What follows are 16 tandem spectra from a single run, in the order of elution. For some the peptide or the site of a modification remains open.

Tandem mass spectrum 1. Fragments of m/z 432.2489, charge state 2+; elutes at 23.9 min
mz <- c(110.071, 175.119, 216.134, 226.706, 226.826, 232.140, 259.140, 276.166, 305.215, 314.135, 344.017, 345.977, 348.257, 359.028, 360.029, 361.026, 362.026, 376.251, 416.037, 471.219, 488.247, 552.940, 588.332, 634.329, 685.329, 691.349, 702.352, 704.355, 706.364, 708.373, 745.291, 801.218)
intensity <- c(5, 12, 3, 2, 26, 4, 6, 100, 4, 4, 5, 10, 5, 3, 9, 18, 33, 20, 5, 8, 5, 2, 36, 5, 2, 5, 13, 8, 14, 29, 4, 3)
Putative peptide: no reliable match

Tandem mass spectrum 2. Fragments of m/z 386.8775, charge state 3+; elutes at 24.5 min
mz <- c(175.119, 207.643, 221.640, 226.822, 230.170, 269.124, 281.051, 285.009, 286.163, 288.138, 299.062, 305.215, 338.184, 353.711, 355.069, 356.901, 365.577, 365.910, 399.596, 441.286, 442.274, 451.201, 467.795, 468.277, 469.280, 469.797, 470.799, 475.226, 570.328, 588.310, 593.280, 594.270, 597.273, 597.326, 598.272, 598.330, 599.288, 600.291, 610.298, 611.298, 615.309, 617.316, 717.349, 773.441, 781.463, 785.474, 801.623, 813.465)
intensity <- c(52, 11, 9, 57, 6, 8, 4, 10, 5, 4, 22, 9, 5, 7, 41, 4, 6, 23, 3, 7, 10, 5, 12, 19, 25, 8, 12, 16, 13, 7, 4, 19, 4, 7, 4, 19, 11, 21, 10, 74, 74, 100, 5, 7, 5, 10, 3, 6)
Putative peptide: unassigned

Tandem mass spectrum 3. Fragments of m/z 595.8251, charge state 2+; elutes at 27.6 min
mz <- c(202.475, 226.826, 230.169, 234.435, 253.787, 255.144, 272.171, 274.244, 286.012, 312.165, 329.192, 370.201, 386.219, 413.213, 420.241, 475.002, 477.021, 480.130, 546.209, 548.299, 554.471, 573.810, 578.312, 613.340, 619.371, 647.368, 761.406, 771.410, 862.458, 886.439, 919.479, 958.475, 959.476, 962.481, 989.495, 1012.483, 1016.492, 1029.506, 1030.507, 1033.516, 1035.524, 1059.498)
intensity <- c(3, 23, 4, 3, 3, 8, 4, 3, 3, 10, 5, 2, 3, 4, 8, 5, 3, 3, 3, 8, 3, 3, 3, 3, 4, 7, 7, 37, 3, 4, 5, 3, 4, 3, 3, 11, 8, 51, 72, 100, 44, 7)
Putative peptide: (+304.21)-DQVNTGPR
Estimated confidence: 0.85
Also possible: none found
Modified residues: a TMTpro tag on the N-terminus
Bonds covered: 6 of 7
Organism: Bdellovibrio bacteriovorus
Fragment matches:
- y2, 272.17
- y3, 329.19
- y7, 771.41
- b1, 420.24
- b2, 548.30
- b3, 647.37
- b4, 761.41
- b5, 862.46
- b6, 919.48
- y2-NH3, 255.14
- y3-NH3, 312.17
- y4-NH3, 413.21
- a3, 619.37

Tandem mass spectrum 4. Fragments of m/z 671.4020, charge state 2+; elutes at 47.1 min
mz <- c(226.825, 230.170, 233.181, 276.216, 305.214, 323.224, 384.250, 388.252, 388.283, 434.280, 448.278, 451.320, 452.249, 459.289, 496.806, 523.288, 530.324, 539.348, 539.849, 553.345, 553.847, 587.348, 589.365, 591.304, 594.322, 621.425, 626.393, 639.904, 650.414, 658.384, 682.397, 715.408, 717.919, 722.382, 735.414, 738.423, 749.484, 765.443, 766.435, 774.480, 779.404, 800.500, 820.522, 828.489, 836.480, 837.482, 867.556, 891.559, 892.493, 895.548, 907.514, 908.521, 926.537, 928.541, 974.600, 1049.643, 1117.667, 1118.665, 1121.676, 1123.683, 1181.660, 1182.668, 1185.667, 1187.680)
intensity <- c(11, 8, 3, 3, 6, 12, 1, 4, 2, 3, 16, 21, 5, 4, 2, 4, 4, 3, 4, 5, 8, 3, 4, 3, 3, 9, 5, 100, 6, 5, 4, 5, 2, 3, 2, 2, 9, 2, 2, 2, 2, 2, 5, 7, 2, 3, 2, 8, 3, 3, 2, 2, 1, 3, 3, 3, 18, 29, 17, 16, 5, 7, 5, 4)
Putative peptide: unknown
Part of the spectrum fits: (+304.21)-M(+15.99)AAGAGIK(+304.21)/2 at m/z 671.90, with y1 451.32, b2 523.29, b3 594.32, y3 621.43, b5 722.38, y5 749.48, b6 779.40, y6 820.52, y7 891.56, b7 892.49

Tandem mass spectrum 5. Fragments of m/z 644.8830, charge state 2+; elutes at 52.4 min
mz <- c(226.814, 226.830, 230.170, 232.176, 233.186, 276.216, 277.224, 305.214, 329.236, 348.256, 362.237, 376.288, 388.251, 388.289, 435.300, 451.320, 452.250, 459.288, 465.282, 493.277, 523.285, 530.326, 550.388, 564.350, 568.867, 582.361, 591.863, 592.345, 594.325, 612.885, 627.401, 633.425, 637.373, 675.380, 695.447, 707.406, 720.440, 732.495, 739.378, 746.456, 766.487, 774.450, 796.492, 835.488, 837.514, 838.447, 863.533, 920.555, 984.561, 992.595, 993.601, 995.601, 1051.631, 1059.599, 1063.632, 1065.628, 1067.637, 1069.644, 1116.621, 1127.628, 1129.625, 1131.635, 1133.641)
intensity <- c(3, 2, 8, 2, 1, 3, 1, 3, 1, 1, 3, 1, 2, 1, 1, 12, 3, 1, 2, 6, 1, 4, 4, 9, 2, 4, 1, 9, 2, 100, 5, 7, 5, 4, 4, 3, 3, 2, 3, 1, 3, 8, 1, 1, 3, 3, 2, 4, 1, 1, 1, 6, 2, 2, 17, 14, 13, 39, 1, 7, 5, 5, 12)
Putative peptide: none found

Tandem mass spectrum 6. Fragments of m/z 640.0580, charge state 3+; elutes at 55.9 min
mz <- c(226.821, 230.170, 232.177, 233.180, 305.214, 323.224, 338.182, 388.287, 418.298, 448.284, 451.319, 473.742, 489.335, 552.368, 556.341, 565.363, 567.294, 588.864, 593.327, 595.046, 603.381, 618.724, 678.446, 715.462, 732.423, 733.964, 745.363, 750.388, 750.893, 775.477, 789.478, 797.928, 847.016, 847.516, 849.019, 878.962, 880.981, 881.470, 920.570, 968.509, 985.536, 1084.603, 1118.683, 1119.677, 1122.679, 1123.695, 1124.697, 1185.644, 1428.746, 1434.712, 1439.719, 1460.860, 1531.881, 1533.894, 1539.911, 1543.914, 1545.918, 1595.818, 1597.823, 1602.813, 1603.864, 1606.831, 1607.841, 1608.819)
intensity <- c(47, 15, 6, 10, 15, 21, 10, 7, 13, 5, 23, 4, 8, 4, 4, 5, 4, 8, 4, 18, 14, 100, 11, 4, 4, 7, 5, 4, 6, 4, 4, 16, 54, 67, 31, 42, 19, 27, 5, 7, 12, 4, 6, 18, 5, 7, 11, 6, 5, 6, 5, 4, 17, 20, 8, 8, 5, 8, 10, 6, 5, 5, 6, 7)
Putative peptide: (+304.21)-M(+15.99)NK(+304.21)LENLK(+304.21)
Estimated confidence: 0.75
Also possible: none found
Fragment matches:
- y1, 451.32
- y3, 678.45
- y5, 920.57
- y7++, 733.96
- b4++, 556.34
- y4-H2O, 789.48
- precursor-CH4SO+++, 618.72
- whole tag, 305.21

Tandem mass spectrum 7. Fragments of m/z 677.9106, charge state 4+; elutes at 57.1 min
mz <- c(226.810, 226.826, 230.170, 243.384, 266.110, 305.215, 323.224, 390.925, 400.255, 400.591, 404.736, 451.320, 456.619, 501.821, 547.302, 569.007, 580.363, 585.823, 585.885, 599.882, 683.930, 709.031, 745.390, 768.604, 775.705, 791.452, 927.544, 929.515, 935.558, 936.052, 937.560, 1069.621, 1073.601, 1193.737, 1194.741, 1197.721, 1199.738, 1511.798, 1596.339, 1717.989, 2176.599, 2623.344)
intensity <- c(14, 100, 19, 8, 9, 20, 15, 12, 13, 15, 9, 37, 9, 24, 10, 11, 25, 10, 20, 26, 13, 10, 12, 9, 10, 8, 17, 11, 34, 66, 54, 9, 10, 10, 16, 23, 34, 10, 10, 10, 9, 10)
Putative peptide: none found

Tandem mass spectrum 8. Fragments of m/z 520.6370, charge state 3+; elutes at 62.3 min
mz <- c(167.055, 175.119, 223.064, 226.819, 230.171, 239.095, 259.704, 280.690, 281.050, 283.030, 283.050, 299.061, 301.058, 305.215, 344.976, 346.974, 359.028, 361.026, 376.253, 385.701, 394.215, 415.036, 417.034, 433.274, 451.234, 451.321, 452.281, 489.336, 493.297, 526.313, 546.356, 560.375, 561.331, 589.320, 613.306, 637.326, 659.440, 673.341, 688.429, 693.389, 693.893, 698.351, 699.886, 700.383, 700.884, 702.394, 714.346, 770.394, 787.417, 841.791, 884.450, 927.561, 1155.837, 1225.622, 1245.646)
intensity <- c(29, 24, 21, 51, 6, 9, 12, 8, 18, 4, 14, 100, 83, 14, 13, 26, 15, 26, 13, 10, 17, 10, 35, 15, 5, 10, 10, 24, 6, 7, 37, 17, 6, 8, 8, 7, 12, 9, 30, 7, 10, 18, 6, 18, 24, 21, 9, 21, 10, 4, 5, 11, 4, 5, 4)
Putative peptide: (+304.21)-AGLLNPPFRDR
Estimated confidence: 0.90
Also possible: none found
Modified residues: a TMTpro tag on the N-terminus
Bonds covered: 6 of 10
Organism: Bdellovibrio bacteriovorus
Fragment matches:
- y1, 175.12
- y6, 787.42
- y6++, 394.22
- y7++, 451.23
- b1, 376.25
- b2, 433.27
- b3, 546.36
- b4, 659.44
- b10++, 693.39
- y5-NH3, 673.34
- y6-NH3, 770.39
- y6-NH3++, 385.70
- y7-NH3, 884.45
- whole tag, 305.22
- b10++ isotope, 693.89

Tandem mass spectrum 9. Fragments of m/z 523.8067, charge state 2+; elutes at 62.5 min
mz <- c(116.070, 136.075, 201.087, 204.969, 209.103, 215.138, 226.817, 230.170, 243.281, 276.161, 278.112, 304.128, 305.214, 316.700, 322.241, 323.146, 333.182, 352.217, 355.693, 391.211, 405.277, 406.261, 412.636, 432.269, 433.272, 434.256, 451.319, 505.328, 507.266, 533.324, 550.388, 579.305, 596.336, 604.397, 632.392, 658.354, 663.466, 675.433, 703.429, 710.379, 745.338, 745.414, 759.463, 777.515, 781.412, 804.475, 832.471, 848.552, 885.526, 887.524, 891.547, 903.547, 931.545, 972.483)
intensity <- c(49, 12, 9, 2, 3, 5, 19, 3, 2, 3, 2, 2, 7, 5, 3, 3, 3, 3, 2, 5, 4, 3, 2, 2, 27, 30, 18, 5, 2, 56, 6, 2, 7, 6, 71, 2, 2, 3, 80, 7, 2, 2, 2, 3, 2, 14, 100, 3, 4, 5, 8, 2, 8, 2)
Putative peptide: (+304.21)-EVVAEVP
Estimated confidence: 0.85
Also possible: none found
Modified residues: a TMTpro tag on the N-terminus
Bonds covered: 6 of 6
Organism: Bdellovibrio bacteriovorus
Fragment matches:
- y1, 116.07
- y2, 215.14
- b1, 434.26
- b2, 533.32
- b3, 632.39
- b4, 703.43
- b5, 832.47
- b6, 931.55
- a1, 406.26
- a2, 505.33
- a3, 604.40
- a4, 675.43
- a5, 804.48
- a6, 903.55
- internal AE, 201.09
- whole tag, 305.21

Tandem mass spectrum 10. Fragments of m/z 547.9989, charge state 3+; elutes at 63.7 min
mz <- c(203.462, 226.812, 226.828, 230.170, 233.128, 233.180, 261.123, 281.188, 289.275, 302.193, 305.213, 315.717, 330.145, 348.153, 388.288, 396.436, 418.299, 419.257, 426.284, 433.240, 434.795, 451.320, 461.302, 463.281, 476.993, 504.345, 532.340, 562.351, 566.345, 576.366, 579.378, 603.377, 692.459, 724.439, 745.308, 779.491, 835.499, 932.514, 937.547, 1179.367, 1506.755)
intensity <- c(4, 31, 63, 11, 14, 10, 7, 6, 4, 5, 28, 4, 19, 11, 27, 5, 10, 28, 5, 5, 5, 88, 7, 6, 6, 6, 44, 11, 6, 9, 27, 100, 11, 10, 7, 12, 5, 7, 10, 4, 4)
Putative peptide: (+304.21)-NLAPYSLQK(+304.21)
Estimated confidence: 0.99
Also possible: none found
Modified residues: a TMTpro tag on the N-terminus and a TMTpro tag on K9
Bonds covered: 7 of 8
Organism: Bdellovibrio bacteriovorus
Fragment matches:
- y1, 451.32
- y2, 579.38
- y3, 692.46
- y4, 779.49
- b1, 419.26
- b2, 532.34
- b3, 603.38
- y2-NH3, 562.35
- b6-H2O, 932.51
- a2, 504.35
- internal PY-CO, 233.13
- internal PY, 261.12
- internal PYS-H2O, 330.15
- internal PYS, 348.15
- whole tag, 305.21

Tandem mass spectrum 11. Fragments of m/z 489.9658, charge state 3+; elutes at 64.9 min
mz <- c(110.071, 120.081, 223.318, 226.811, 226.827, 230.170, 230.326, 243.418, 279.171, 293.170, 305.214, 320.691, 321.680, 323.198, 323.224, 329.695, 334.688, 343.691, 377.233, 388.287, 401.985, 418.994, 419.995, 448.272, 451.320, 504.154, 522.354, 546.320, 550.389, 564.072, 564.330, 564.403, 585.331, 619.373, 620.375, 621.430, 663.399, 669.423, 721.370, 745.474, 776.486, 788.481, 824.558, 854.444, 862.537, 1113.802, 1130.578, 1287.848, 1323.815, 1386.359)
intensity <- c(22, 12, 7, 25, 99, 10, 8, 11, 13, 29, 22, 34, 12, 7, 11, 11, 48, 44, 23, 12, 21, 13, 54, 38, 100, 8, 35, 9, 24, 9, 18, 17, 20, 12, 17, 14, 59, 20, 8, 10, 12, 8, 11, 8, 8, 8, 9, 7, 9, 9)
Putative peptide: unknown

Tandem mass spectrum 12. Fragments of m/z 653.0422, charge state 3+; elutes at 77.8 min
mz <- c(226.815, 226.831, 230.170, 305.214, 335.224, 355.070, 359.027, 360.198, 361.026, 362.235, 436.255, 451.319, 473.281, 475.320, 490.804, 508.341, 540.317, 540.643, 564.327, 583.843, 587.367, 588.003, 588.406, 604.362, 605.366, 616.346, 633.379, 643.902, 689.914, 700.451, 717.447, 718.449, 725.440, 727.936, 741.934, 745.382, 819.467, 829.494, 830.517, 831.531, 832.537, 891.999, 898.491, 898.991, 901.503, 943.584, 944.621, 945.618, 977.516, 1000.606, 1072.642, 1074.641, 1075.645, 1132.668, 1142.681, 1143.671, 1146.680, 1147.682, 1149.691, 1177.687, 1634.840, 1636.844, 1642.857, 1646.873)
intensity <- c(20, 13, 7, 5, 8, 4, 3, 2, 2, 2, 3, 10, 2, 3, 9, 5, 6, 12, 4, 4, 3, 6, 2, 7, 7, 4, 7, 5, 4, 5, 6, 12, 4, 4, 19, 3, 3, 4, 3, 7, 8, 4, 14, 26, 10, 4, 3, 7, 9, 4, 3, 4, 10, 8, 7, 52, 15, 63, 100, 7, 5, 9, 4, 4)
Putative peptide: (+304.21)-QK(+304.21)DWVLAFADR
Estimated confidence: 0.55
Also possible: none found
Fragment matches:
- y8, 977.52
- b3++, 490.80
- b4++, 583.84
- b5++, 633.38
- b6++, 689.91
- b7++, 725.44
- b10++, 892.00
- whole tag, 305.21
Further peaks fit a co-eluting peptide: (+304.21)-GLEIILQGR/2 at m/z 651.91, with y3 360.20, y4 473.28, b2 475.32, b3 604.36, b4 717.45

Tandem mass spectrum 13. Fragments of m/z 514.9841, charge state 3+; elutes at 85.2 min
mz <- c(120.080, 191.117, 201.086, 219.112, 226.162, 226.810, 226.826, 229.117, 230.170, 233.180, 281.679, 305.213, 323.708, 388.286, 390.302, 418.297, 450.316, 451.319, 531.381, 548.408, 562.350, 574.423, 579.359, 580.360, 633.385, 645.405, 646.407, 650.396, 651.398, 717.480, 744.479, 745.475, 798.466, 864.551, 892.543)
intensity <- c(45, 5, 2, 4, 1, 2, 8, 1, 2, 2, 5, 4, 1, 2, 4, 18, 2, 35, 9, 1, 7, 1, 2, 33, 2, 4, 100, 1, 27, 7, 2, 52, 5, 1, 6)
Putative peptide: (+304.21)-LIDVFAEK(+304.21)
Estimated confidence: 0.99
Also possible: none found
Modified residues: a TMTpro tag on the N-terminus and a TMTpro tag on K8
Bonds covered: 7 of 7
Organism: Bdellovibrio bacteriovorus
Fragment matches:
- y1, 451.32
- y1++, 226.16
- y2, 580.36
- y3, 651.40
- y4, 798.47
- b1, 418.30
- b2, 531.38
- b3, 646.41
- b4, 745.48
- b5, 892.54
- y2-H2O, 562.35
- y2-H2O++, 281.68
- y3-H2O, 633.39
- a1, 390.30
- a4, 717.48
- a5, 864.55
- internal FA-CO, 191.12
- internal AE, 201.09
- internal FA, 219.11
- internal ID, 229.12
- imm(F), 120.08
- whole tag, 305.21

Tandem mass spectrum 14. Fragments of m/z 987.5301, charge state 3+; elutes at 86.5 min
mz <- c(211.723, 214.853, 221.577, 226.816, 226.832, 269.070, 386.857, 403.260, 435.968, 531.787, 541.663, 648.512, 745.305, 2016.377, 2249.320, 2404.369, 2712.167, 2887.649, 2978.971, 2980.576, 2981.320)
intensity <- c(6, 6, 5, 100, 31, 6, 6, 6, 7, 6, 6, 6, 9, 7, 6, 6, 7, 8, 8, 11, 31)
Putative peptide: unidentified

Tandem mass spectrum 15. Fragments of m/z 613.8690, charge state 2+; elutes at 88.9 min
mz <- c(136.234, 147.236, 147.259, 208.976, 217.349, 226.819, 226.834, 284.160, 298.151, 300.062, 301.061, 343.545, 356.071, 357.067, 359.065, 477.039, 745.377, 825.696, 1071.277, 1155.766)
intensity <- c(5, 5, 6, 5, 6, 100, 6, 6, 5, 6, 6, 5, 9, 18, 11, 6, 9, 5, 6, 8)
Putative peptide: unassigned

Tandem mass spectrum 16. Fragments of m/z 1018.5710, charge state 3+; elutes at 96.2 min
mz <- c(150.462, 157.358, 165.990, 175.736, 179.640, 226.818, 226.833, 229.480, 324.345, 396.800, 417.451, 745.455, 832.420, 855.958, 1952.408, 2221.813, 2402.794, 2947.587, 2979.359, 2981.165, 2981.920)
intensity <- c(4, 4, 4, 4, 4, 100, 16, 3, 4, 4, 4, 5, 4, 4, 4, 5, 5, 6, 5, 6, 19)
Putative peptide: not identified

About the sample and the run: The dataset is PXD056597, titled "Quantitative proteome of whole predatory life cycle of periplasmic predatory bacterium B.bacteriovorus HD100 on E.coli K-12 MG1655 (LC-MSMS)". The analysed material came from Bdellovibrio bacteriovorus HD100. Protein cleavage by trypsin. The mass spectrometer used for acquisition was Orbitrap Fusion Lumos.